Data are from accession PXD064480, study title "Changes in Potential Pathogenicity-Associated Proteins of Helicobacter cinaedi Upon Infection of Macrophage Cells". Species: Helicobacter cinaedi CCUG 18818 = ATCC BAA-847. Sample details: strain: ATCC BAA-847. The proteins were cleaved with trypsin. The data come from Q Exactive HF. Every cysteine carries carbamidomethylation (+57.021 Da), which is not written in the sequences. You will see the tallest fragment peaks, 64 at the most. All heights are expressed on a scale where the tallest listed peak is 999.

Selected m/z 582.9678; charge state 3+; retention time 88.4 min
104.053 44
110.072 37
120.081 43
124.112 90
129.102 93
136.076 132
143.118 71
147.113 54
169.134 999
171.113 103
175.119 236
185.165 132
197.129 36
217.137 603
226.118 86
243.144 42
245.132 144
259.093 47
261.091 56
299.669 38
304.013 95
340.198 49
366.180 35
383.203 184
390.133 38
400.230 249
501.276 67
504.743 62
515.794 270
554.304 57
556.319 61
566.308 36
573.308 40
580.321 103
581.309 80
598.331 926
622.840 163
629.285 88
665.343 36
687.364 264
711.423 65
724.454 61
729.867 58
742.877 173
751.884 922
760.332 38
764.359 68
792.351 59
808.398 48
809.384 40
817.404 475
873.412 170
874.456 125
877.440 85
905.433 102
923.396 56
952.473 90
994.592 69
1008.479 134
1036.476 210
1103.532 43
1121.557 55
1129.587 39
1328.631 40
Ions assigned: 175.119 y1 +R, 400.230 y3 +PQ, 501.276 y4 +T, 598.331 y5 +P, 299.669 y5(2+), 515.794 y8(2+) +RYI, 573.308 y9(2+) +D, 622.840 y10(2+) +V, 687.364 y11(2+) +E, 751.884 y12(2+) +E, 817.404 y13(2+) +M, 245.132 b2 +LM, 873.412 b7, 1036.476 b8 +Y, 383.203 y3-NH3, 580.321 y5-H2O, 581.309 y5-NH3, 742.877 y12-H2O(2+), 808.398 y13-H2O(2+), 217.137 a2, 1008.479 a8, 226.118 int. PQ, 259.093 int. EE, 261.091 int. ME, 390.133 int. MEE, 104.053 Imm-M, 136.076 Imm-Y
Peptide call: LMEEVDRYIPTPQR 0.99
Modifications: none; Molecular formula: C76H123N21O24S; Monoisotopic mass: 1745.8771 Da; Error: +2.6 ppm; Share of listed intensity explained: 64%; Backbone bonds with an ion: 12 of 13; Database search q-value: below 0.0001; Protein's organism: Helicobacter cinaedi; Stretches of unproven order: P12-Q13